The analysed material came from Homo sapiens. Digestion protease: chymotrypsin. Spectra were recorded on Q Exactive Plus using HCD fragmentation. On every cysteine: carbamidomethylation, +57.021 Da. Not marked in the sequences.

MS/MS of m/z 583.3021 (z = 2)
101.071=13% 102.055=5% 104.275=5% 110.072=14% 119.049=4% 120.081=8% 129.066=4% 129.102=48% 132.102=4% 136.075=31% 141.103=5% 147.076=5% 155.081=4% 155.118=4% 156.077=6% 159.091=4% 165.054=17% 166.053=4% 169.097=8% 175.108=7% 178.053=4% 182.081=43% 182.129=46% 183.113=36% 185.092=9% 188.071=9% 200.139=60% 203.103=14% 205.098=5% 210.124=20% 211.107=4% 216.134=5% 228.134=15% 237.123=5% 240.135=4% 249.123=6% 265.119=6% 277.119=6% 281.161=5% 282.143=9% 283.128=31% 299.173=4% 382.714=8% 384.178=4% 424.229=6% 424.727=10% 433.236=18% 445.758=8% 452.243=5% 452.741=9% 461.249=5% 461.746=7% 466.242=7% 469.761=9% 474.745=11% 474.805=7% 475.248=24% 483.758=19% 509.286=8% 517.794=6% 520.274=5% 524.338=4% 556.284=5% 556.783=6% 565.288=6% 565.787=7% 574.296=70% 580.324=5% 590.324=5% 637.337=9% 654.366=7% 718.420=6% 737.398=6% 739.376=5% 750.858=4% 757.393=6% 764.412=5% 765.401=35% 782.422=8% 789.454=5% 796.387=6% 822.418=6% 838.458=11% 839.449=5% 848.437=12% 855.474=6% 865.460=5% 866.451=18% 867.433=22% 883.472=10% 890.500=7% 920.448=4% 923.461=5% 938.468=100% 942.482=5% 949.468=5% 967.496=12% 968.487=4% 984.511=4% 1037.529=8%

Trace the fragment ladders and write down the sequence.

In neutral form, the 2+ precursor at m/z 583.3021 has a mass of 1164.590 Da.

y series from the C-terminal end, starting value H2O + H+ (19.018):
y1 182.081: +163.063 = Y
y2 283.128: +101.047 = T
y3 384.178: +101.050 = T
y(n) 796.387: +412.209 = a gap of unknown composition
y(n) 867.433: +71.046 = A
y(n) 938.468: +71.035 = A
y(n) 1037.529: +99.061 = V
Difference between MH+ and the last y ion: 128.07 = Q

The b series goes from the N-terminus, and its starting value is a proton (1.007):
b2 228.134: +227.127 = a gap that may be A + R, or L/I + N, or Q + V (this step gives no order)
b3 299.173: +71.039 = A
b(n) 654.366: +355.193 = a gap of unknown composition
b(n) 782.422: +128.056 = Q
b(n) 883.472: +101.050 = T
b(n) 984.511: +101.039 = T
Step from the last b ion to MH+ less water: 163.08 = Y

The complement of y 796.387 lies 284.15 from b 654.366: a gap that may be Q + R (this step gives no order)

So far the sequence reads QVAA[gap 284.15]QTTY, with masses in place of the unread parts.

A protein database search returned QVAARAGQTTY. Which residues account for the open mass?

284.15 Da is RAG, whose residues add up to 284.160.
Total: 1164.589 Da calculated, 1164.590 Da from the precursor.

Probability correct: 99%
Matched peaks:
- 938.468: y9
- 574.296: prec-H2O++
- 200.139: a2
- 182.081: y1
- 765.401: b8-NH3
- 283.128: y2
- 136.075: Imm-Y
- 867.433: y8
- 210.124: b2-H2O
- 483.758: b10-H2O++
- 433.236: b9-H2O++
- 866.451: b9-NH3
- 228.134: b2
- 203.103: TT internal
- 101.071: a1
- 967.496: b10-NH3
- 883.472: b9
- 637.337: b7-NH3
- 185.092: TT-H2O internal
- 282.143: b3-NH3
- 782.422: b8
- 382.714: b8-H2O++
- 509.286: b5-NH3
- 1037.529: y10
- 654.366: b7
- 175.108: TT-CO internal
- 265.119: y2-H2O
- 855.474: a9
- 796.387: y7
- 865.460: b9-H2O
- 580.324: b6-NH3
- 281.161: b3-H2O
- 764.412: b8-H2O
- 299.173: b3
- 984.511: b10
- 211.107: b2-NH3
- 129.066: AG internal
- 384.178: y3
- 920.448: y9-H2O